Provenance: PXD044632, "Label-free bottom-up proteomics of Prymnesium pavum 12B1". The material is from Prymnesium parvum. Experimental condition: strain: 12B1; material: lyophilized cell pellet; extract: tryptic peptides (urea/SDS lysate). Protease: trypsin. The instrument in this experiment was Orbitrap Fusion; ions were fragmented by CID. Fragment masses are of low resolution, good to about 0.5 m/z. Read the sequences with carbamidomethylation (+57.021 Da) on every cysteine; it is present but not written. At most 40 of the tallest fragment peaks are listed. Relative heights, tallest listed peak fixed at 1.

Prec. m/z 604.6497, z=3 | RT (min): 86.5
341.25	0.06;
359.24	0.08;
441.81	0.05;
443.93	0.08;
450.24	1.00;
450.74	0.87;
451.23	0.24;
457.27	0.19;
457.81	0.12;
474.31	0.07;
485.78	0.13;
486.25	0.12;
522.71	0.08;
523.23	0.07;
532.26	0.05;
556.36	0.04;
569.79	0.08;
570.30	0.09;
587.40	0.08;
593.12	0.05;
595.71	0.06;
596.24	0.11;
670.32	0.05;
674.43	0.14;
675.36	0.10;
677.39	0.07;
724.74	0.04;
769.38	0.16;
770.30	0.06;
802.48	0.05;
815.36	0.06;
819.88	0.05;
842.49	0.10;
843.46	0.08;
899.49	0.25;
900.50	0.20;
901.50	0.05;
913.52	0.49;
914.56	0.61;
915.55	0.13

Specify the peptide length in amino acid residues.
Its length is 16 residues.

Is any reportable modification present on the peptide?
Negative.

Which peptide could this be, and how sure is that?
ITHVPFFAPQAEDLAR (prob. 0.99)

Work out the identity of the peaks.
  450.24 y8^2+
  913.52 b8
  899.49 y8
  457.27 b8^2+ or y4-NH3
  674.43 y6
  485.78 y9^2+
  842.49 b7
  570.30 b10^2+
  359.24 y3
  474.31 y4
  677.39 b6-H2O
  341.25 y3-H2O
  802.48 y7

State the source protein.
TIR domain-containing protein (AB1Y20_009135, A0AB34K170), residues 209 to 224.